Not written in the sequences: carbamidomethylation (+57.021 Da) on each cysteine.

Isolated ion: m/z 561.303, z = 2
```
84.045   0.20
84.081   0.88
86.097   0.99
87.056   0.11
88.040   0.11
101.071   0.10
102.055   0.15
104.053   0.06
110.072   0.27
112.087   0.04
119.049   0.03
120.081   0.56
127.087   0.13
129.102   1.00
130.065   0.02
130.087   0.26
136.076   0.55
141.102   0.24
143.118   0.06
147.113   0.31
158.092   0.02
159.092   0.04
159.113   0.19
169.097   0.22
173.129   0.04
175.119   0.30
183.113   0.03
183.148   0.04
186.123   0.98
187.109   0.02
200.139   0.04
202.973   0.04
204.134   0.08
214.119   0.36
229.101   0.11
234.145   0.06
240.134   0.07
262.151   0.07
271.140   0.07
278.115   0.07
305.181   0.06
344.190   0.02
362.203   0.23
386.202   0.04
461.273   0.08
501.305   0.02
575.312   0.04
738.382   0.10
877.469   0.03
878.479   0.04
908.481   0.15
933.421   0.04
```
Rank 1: NVGIYNVGTGK [0.99]
PTMs: none
Calculated mass: 1120.5877 Da
Explained intensity: 65%
Cleavages seen: 9 of 10
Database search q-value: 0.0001
Neutral mass: 1120.591 Da
Order not shown by the fragments: N1-V2
Marked peaks:
```
84.045   0.20 unknown
84.081   0.88 imm(K-NH3)
86.097   0.99 imm(L/I)
87.056   0.11 a1
88.040   0.11 unknown
101.071   0.10 unknown
102.055   0.15 unknown
104.053   0.06 unknown
110.072   0.27 unknown
112.087   0.04 unknown
119.049   0.03 unknown
120.081   0.56 unknown
127.087   0.13 unknown
129.102   1.00 y1-H2O
130.065   0.02 unknown
130.087   0.26 y1-NH3
136.076   0.55 imm(Y)
141.102   0.24 unknown
143.118   0.06 unknown
147.113   0.31 y1
158.092   0.02 unknown
159.092   0.04 unknown
159.113   0.19 unknown
169.097   0.22 unknown
173.129   0.04 unknown
175.119   0.30 unknown
183.113   0.03 unknown
183.148   0.04 unknown
186.123   0.98 a2
187.109   0.02 y2-NH3
200.139   0.04 unknown
202.973   0.04 unknown
204.134   0.08 y2
214.119   0.36 b2
229.101   0.11 unknown
234.145   0.06 unknown
240.134   0.07 unknown
262.151   0.07 unknown
271.140   0.07 b3
278.115   0.07 internal YN
305.181   0.06 y3
344.190   0.02 y4-H2O
362.203   0.23 y4
386.202   0.04 unknown
461.273   0.08 y5
501.305   0.02 unknown
575.312   0.04 y6
738.382   0.10 y7
877.469   0.03 unknown
878.479   0.04 unknown
908.481   0.15 y9
933.421   0.04 unknown
```

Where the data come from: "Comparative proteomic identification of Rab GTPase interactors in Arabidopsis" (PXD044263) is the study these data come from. Species sampled: Arabidopsis thaliana. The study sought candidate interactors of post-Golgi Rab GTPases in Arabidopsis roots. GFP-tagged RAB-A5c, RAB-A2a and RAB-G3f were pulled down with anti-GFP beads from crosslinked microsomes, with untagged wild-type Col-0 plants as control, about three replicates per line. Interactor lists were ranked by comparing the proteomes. Conditions of this sample: strain: Col-0; material: roots; treatment: naphthyl acetic acid; dose: 5 µM; time: 3 days after treatment (17 days growth); medium: 0.3x Murashige and Skoog, 1% sucrose, liquid; extract: anti-GFP co-immunoprecipitation of crosslinked microsomes. Peptides were produced with trypsin as the protease. The peptides were measured on Q Exactive.